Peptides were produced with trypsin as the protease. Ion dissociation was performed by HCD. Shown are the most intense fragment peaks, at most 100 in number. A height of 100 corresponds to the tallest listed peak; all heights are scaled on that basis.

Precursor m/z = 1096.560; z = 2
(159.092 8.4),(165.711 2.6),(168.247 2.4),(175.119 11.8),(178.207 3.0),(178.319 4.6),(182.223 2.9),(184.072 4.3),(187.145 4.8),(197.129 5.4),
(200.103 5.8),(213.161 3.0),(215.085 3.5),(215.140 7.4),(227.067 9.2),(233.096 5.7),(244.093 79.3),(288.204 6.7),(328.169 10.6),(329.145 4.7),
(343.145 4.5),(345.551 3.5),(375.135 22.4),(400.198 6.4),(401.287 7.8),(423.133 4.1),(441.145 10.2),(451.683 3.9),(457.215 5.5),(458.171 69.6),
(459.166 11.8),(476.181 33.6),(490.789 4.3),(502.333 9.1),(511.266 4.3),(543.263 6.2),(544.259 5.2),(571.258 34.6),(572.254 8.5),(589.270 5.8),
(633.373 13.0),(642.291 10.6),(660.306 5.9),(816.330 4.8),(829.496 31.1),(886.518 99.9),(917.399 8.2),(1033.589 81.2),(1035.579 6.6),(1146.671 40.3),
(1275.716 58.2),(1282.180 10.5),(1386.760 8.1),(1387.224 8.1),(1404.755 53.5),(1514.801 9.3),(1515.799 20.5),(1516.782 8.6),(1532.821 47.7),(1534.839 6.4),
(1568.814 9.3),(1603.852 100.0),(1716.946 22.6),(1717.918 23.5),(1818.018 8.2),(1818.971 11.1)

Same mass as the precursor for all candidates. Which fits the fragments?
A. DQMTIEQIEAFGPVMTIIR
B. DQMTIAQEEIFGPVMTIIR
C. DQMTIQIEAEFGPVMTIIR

Answer: B
Count the b and y ions that match: 15 for A, 20 for B and 15 for C.

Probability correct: 99%
Peak annotations: 1603.852 = y14, 886.518 = y8, 1033.589 = y9, 244.093 = b2, 458.171 = b4-H2O, 1275.716 = y11, 1404.755 = y12, 1532.821 = y13, 1146.671 = y10, 571.258 = b5-H2O, 476.181 = b4, 829.496 = y7, 1716.946 = y15, 375.135 = b3, 1515.799 = y13-NH3, 633.373 = y5, 175.119 = y1, 642.291 = b6-H2O, 328.169 = int(PVM), 1514.801 = y13-H2O, 227.067 = b2-NH3, 502.333 = y4, 917.399 = b8, 1386.760 = y12-H2O, 401.287 = y3, 215.140 = int(TI), 288.204 = y2, 660.306 = b6, 589.270 = b5, 200.103 = int(AQ), 233.096 = int(MT), 197.129 = int(PV), 187.145 = int(TI-CO), 329.145 = int(AQE), 215.085 = int(MT-H2O)